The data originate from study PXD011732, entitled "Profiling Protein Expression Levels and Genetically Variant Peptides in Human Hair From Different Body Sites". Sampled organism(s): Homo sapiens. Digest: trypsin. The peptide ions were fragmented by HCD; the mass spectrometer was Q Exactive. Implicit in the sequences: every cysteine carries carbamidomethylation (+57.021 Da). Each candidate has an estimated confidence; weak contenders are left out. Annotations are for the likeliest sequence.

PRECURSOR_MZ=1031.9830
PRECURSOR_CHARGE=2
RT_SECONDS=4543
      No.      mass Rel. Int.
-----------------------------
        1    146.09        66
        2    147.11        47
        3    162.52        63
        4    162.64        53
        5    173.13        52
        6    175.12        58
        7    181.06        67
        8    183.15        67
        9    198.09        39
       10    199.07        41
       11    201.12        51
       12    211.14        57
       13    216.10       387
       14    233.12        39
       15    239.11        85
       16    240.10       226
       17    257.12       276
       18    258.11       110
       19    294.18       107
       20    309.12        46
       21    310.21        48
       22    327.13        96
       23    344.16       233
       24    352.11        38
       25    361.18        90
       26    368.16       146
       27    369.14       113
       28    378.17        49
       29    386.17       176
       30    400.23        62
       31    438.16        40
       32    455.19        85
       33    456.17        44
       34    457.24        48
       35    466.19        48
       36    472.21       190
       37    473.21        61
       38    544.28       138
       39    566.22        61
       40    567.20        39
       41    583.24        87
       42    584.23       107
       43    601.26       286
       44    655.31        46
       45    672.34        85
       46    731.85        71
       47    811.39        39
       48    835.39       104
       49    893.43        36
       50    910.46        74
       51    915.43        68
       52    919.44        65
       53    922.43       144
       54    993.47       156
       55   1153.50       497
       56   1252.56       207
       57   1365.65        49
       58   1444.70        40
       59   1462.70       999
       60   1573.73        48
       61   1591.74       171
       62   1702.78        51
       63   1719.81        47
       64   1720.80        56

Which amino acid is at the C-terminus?
K = lysine.

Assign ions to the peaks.
147.11 -> y1 | 294.18 -> y2 | 457.24 -> y3 | 544.28 -> y4 | 672.34 -> y5 | 835.39 -> y6 | 922.43 -> y7 | 993.47 -> y8 | 1153.50 -> y9 | 1252.56 -> y10 | 1365.65 -> y11 | 1462.70 -> y12 | 731.85 -> y12^2+ | 1591.74 -> y13 | 1719.81 -> y14 | 216.10 -> b2 | 344.16 -> b3 | 472.21 -> b4 | 601.26 -> b5 | 811.39 -> b7 | 910.46 -> b8 | 655.31 -> y5-NH3 | 1444.70 -> y12-H2O | 1573.73 -> y13-H2O | 1702.78 -> y14-NH3 | 915.43 -> y15-H2O^2+ | 198.09 -> b2-H2O | 199.07 -> b2-NH3 | 327.13 -> b3-NH3 | 455.19 -> b4-NH3 | 583.24 -> b5-H2O | 584.23 -> b5-NH3 | 893.43 -> b8-NH3 | 183.15 -> int PL-CO | 211.14 -> int PL | 240.10 -> int QE-H2O | 257.12 -> int QQ | 258.11 -> int QE | 310.21 -> int PLV | 368.16 -> int QQE-H2O | 386.17 -> int QQE | 466.19 -> int SYQS | 1720.80 -> y14 M+1

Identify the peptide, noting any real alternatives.
SQQQEPLVCASYQSYFK
Match confidence: secure

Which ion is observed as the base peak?
The ion at m/z 1462.70 is y12, corresponding to the last 12 residues (PLVCASYQSYFK), charge 1+.